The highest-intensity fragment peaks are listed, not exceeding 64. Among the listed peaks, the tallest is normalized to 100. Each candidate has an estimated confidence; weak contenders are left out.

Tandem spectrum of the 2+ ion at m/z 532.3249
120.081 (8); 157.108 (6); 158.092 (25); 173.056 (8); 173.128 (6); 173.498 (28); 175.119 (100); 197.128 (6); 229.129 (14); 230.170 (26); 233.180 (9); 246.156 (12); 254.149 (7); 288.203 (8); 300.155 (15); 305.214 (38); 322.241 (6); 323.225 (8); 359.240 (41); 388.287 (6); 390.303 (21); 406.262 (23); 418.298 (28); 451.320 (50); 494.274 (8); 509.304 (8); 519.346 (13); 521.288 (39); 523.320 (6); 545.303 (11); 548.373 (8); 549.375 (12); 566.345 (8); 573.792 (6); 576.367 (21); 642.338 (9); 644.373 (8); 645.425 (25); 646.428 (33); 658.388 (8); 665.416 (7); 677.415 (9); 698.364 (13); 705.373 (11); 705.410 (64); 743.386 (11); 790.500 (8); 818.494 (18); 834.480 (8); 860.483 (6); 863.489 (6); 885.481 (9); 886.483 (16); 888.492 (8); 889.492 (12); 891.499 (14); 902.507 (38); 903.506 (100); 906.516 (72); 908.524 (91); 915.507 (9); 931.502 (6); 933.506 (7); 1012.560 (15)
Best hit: (tmtpro)-TLGEIAR (0.99)
Mods: a TMTpro tag on the N-terminus; Formula: C40[13C]7H83N11[15N]2O14; Calculated mass: 1062.6358 Da; Share of listed intensity explained: 34%; Bond coverage: 6 of 6; Residues the ladder does not order: none
Labelled peaks:
  157.108 y1-H2O
  158.092 y1-NH3
  175.119 y1
  229.129 y2-NH3
  246.156 y2
  300.155 internal-LGE
  305.214 whole tag
  359.240 y3
  406.262 b1
  519.346 b2
  523.320 precursor-H2O++
  545.303 y5
  548.373 a3
  576.367 b3
  658.388 y6
  677.415 a4
  705.410 b4
  790.500 a5
  818.494 b5

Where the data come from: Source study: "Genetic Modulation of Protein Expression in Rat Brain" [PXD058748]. The analysed material came from Rattus norvegicus. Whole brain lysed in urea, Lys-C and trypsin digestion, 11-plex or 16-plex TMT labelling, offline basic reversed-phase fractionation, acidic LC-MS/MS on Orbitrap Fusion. The sample: material: whole brain. Proteins were cut into peptides with trypsin. How were the spectra acquired? On Orbitrap Fusion, using HCD.